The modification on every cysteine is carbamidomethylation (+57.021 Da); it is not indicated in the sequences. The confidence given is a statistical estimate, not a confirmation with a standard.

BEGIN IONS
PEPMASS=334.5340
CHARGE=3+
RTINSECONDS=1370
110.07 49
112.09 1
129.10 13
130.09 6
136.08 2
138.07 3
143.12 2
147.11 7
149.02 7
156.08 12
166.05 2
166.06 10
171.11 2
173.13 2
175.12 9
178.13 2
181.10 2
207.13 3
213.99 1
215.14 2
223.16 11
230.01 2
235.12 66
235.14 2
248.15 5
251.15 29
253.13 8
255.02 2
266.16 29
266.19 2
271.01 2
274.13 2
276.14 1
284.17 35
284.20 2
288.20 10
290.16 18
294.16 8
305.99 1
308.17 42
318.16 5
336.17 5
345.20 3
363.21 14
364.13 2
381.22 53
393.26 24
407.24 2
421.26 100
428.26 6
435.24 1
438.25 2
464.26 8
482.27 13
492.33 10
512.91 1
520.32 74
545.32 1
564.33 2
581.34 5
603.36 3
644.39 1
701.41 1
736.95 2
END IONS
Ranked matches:
- HLGLVTPHK (high, 99%)
Error: -1.6 ppm
Share of listed intensity explained: 83%
Bond coverage: 7 of 8
Taxon: Homo sapiens
Observed mass: 1000.580 Da
Interpreted peaks: y1 +K 147.11 | y2 +H 284.17 | y3 +P 381.22 | y4 +T 482.27 | y5 +V 581.34 | b2 +HL 251.15 | b3 +G 308.17 | b4 +L 421.26 | b5 +V 520.32 | y1-H2O 129.10 | y1-NH3 130.09 | y2-H2O 266.16 | y3-H2O 363.21 | y4-H2O 464.26 | b3-H2O 290.16 | b6-H2O 603.36 | a2 223.16 | a4 393.26 | a5 492.33 | int(LG-CO) 143.12 | int(LG) 171.11 | int(PH-CO) 207.13 | int(PH) 235.12 | int(LGL) 284.20 | int(TPH-H2O) 318.16 | int(TPH) 336.17 | immonium H 110.07

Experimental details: The biological material was derived from Homo sapiens. The sample was digested using trypsin. Fragmentation by HCD.